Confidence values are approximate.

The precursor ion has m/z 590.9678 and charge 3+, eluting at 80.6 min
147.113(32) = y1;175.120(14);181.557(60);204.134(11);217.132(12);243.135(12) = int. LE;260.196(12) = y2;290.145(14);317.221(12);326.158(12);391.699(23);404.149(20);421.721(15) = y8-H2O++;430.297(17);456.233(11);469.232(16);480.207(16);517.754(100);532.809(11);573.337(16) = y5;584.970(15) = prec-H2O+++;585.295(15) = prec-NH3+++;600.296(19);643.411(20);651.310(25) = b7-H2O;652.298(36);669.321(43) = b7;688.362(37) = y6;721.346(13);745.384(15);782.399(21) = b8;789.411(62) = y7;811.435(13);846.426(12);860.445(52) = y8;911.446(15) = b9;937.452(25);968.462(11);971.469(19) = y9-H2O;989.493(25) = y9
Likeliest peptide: (cam)-GPDGLTALEATDNQAIK - 40%; GPD(cam)GLTALEATDNQAIK - 20%; other - 40%
The doubt is over which residue is modified.
Neutral mass: 1769.882 Da

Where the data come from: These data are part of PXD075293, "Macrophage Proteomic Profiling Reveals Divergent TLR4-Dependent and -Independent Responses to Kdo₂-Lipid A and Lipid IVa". Species sampled: Mus musculus. Recorded for this sample: strain: immortalized bone-marrow-derived macrophages (iBMDM); material: cells; genotype: wild type; treatment: Pam3CSK4 priming then transfected Kdo2-lipid A (double stimulation); time: 6 h priming then 24 h transfection. Digestion was done with trypsin. Acquisition details: instrument LTQ Orbitrap Elite, fragmentation HCD.